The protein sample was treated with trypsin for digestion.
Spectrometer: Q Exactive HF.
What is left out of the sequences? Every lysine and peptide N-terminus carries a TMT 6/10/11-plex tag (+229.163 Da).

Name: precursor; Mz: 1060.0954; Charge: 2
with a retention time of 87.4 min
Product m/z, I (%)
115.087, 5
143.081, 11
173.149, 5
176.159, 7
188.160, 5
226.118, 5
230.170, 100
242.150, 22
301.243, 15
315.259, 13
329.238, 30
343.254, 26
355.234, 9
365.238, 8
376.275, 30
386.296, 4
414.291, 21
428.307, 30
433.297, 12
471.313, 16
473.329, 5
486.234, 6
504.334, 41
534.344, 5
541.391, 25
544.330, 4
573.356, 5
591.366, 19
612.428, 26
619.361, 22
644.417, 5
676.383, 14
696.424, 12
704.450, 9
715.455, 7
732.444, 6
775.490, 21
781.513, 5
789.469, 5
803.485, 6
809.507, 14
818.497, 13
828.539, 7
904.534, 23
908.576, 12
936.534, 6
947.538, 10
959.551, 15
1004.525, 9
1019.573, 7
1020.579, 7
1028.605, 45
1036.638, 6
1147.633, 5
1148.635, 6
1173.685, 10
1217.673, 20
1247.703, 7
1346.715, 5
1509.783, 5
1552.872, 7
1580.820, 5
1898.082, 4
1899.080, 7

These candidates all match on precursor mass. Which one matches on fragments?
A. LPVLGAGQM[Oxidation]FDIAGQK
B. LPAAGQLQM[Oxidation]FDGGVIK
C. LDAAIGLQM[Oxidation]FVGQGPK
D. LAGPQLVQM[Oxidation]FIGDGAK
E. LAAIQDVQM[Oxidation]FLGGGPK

Pick D, LAGPQLVQM[Oxidation]FIGDGAK. Counting the matched b and y ions gives 4 for A, 2 for B, 3 for C, 13 for D and 5 for E.

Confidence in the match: 0.99
Matched peaks:
  230.17 whole tag
  504.33 y_3
  376.28 y_1
  343.25 b_1
  619.36 y_4
  414.29 b_2
  471.31 b_3
  676.38 y_5
  809.51 b_6
  315.26 a_1
  908.58 b_7
  696.42 b_5
  1020.58 y_8-CH4SO M+1
  1019.57 y_8-CH4SO
  936.53 y_7
  1036.64 b_8
  1148.64 y_9-CH4SO M+1
  781.51 a_6
  789.47 y_6
  1147.63 y_9-CH4SO
  226.12 int. AGP
  386.30 a_2